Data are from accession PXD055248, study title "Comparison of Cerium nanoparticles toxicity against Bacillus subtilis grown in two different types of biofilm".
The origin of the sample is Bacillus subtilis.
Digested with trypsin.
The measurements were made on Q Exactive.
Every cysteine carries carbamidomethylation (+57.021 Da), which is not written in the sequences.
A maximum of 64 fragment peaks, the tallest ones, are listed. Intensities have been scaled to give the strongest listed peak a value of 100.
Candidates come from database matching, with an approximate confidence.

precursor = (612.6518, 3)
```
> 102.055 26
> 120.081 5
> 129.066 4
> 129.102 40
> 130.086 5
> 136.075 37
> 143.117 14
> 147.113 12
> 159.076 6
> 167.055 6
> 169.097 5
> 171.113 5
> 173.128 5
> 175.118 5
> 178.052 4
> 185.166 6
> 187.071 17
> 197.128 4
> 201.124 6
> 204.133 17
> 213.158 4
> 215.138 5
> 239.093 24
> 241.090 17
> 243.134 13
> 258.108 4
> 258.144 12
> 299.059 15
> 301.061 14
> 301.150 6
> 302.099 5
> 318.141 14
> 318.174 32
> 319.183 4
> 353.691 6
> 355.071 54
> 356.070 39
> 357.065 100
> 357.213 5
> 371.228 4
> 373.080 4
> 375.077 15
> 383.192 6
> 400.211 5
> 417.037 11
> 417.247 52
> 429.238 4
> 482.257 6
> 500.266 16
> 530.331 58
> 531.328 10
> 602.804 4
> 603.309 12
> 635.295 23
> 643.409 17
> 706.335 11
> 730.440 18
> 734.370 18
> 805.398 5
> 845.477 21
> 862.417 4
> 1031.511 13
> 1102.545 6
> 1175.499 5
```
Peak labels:
- 147.11: y1 +K
- 204.13: y2 +G
- 318.17: y3 +N
- 417.25: y4 +V
- 530.33: y5 +I
- 643.41: y6 +L
- 730.44: y7 +S
- 845.48: y8 +D
- 1031.51: y10 +GE
- 635.30: b5
- 734.37: b6 +V
- 805.40: b7 +A
- 862.42: b8 +G
- 129.10: y1-H2O
- 130.09: y1-NH3
- 301.15: y3-NH3
- 400.21: y4-NH3
- 357.21: y7-NH3++
- 1175.50: b11-H2O
- 258.11: internal-AGE
- 302.10: internal-GED
- 102.06: imm. E
- 136.08: imm. Y
Best hit: YDKEVVAGEDSLIVNGK
Confidence in the match: secure, 99%
Modified residues: none
Monoisotopic mass: 1834.9313 Da
Error: +1.3 ppm
Matched intensity: 45%
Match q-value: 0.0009
Protein match: Glyceraldehyde-3-phosphate dehydrogenase 2 (gapB, O34425)
Residues: 54-70
Neutral mass: 1834.934 Da
Residues the ladder does not order: Y1-V5